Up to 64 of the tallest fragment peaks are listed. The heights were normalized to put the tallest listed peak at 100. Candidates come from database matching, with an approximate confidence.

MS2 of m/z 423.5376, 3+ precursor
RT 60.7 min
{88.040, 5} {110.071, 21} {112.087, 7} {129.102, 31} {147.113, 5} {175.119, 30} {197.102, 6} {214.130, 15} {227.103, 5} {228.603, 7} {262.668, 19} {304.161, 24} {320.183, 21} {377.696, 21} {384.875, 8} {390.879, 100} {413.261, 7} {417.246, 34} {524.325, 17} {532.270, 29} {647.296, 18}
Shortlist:
1. GRLS[+79.9663]KDDIER (99%)
PTMs: phosphorylation on S4; Formula: C48H86N17O21P; Theoretical neutral mass: 1267.5922 Da; Error: -1.0 ppm; Protein match: Heat shock protein hsp-1 (hsp-1, P09446); Protein positions: 509-518; Measured neutral mass: 1267.591 Da; Order taken from the database: G1-R2, L3-K5
Ion assignments:
175.12 → y1+
304.16 → y2+
417.25 → y3+
532.27 → y4+
647.30 → y5+
214.13 → b2+
197.10 → b2-NH3+
524.33 → b5-H3PO4+
262.67 → b5-H3PO4++
320.18 → b6-H3PO4++
377.70 → b7-H3PO4++
390.88 → parent-H3PO4+++
88.04 → immonium D
112.09 → immonium R-NH3

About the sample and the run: The sample under study is from Caenorhabditis elegans. Sample details: material: whole animals, neuronal proteins labelled by TurboID; genotype: pan-neuronal pkc-1(A160E) gain of function; pan-neuronal TurboID; time: young adult; extract: streptavidin-enriched proteins, phosphopeptides. The proteins had been digested by trypsin. The measurements used Q Exactive HF as the mass spectrometer and HCD for fragmentation.